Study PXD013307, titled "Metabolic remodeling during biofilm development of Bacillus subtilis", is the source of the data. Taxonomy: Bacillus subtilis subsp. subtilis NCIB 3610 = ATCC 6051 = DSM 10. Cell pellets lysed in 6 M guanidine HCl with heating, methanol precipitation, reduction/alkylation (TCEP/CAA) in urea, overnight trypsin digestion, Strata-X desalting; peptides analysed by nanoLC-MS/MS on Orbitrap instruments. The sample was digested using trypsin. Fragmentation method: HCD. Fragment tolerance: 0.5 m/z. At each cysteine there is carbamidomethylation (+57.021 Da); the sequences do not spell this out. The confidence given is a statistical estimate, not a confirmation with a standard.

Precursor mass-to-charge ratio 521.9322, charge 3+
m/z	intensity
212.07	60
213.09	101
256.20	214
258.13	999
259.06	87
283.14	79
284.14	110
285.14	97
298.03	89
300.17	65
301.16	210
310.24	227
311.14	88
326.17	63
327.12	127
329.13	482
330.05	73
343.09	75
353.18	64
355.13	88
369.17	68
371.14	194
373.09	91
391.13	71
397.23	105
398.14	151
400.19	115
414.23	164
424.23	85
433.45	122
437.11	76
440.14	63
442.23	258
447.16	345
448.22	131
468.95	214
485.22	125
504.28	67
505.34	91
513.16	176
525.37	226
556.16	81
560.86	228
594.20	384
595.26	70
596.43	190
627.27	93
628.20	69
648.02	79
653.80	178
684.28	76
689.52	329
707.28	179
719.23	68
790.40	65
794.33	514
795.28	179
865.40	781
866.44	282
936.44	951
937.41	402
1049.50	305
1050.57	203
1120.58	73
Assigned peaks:
  310.24 y2+ +YK
  447.16 y3+ +H
  594.20 y4+ +F
  707.28 y5+ +I
  794.33 y6+ +S
  865.40 y7+ +A
  433.45 y7++
  936.44 y8+ +A
  468.95 y8++
  1049.50 y9+ +L
  525.37 y9++
  1120.58 y10+ +A
  560.86 y10++
  596.43 y11++ +A
  653.80 y12++ +D
  689.52 y13++ +A
  258.13 b3+ +GEA
  373.09 b4+ +D
  424.23 y7-H2O++
  355.13 b4-H2O+
  398.14 y11+++ or y6++
  448.22 y3+ M+1
  595.26 y4+ M+1
  795.28 y6+ M+1
  866.44 y7+ M+1
  937.41 y8+ M+1
  1050.57 y9+ M+1
Top candidate: GEADAALAASIFHYK (almost certain)
Monoisotopic mass: 1562.7729 Da | Mass error: +1.2 ppm | Explained intensity: 65% | Bond coverage: 12 of 14 | From protein: Imidazole glycerol phosphate synthase subunit HisF (hisF, O34727) | Residues: 219-233 | Organism: Bacillus subtilis | Measured neutral mass: 1562.775 Da